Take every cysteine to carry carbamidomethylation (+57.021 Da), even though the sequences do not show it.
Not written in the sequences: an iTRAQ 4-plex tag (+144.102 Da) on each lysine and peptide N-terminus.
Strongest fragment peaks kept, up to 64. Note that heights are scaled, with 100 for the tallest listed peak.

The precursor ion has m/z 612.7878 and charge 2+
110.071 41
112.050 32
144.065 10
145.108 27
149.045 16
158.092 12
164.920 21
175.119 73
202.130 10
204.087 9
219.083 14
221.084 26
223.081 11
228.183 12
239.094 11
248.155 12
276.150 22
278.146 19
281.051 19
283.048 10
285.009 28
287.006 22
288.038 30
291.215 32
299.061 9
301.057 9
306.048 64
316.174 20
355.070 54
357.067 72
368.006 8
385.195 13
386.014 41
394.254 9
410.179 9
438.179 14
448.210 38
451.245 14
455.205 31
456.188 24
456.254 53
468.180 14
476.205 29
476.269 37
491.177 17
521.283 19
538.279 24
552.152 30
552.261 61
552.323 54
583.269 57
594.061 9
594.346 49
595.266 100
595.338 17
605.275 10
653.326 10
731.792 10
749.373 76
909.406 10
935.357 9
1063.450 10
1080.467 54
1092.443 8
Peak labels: whole tag 145.108; b1 202.130; y1 291.215; b2 316.174; a3 448.210; y2 451.245; y6(2+) 455.205; b3 476.205; y3 538.279; y5 749.373; y6 909.406
Proposed peptides:
  GNCPNSCK (prob. 0.99)
Mods: only the fixed ones; Error: -1.6 ppm; Bonds covered: 6 of 7; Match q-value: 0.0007; Protein match: Probable inactive allantoicase (Allc, Q9JHX6); Location: 304-311; Protein's organism: Mus musculus; Residues whose order the peaks leave open: P4-N5

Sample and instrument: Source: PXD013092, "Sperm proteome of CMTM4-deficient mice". Biological source: Mus musculus. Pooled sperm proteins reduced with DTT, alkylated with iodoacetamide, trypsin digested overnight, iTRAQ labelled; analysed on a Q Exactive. Conditions of this sample: material: sperm; itraq mix: Cmtm4 knockout and wild type. The proteins underwent trypsin digestion. Instrument = Q Exactive.